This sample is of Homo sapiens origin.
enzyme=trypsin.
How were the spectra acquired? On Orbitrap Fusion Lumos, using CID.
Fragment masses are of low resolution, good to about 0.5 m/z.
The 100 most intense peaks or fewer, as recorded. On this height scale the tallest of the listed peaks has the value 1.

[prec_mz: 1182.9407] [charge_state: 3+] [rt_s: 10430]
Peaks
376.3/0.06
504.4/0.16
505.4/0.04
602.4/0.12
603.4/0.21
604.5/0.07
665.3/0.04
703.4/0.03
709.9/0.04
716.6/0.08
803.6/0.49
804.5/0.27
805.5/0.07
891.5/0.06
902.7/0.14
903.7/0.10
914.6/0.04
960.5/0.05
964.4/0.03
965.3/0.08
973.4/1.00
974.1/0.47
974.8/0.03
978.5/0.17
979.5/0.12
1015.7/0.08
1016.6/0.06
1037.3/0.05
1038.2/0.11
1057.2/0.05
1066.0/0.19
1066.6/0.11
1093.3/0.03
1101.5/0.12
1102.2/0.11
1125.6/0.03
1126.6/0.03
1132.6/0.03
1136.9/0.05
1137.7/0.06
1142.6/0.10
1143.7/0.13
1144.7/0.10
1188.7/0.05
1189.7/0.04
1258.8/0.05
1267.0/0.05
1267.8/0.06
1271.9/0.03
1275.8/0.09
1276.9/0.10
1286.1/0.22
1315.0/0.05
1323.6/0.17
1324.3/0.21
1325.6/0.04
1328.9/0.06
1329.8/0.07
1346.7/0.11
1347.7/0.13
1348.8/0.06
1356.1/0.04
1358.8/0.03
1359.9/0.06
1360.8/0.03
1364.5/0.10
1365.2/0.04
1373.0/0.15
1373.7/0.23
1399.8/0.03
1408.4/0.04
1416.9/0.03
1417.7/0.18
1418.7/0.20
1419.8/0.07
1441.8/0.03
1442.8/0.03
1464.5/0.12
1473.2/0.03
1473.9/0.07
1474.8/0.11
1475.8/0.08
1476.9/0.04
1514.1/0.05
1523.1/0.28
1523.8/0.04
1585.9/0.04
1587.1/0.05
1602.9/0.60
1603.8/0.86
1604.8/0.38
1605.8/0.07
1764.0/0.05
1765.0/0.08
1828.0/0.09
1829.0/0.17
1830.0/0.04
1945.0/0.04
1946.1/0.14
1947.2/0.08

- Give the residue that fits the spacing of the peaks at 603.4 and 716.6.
  The gap equals 113.2 and corresponds to leucine or isoleucine (L/I), which has a residue mass of 113.1.

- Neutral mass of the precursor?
  A neutral mass of 3545.800 Da follows from (m/z − 1.00728) × 3.

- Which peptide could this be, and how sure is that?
  (tmt)-TQEDTSSPLSAAGQPENMDSQQLVSLVQK(tmt) (high)

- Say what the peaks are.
  973.4 is y15(2+), 1602.9 is b14, 803.6 is y5, 603.4 is y3, 1418.7 is b12 iso1, 1066.0 is y17(2+), 1417.7 is b12, 978.5 is b7, 1323.6 is b23(2+), 1829.0 is b16, 504.4 is y2, 1373.0 is b24(2+), 902.7 is y6, 1143.7 is y8, 979.5 is b7 iso1, 1101.5 is y18(2+), 1474.8 is b13, 1346.7 is b11, 1144.7 is y8 iso1, 1275.8 is b10, 1475.8 is b13 iso1, 716.6 is y4, 1015.7 is y7, 1473.9 is y11, 604.5 is y3 iso1, 1328.9 is y23(2+), 891.5 is b6, 376.3 is y1, 1136.9 is y19(2+), 960.5 is b7-18, 1037.3 is y16(2+), 1188.7 is b9, 1189.7 is b9 iso1, 1945.0 is y15, 505.4 is y2 iso1, 1358.8 is y10, 1399.8 is b12-18, 1271.9 is y9, 703.4 is b4

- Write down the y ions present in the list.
  y1, y2, y3, y4, y5, y6, y7, y8, y9, y10, y11, y15, y16, y17, y18, y19 and y23.

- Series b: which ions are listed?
  b4, b6, b7, b9, b10, b11, b12, b13, b14, b16, b23 and b24.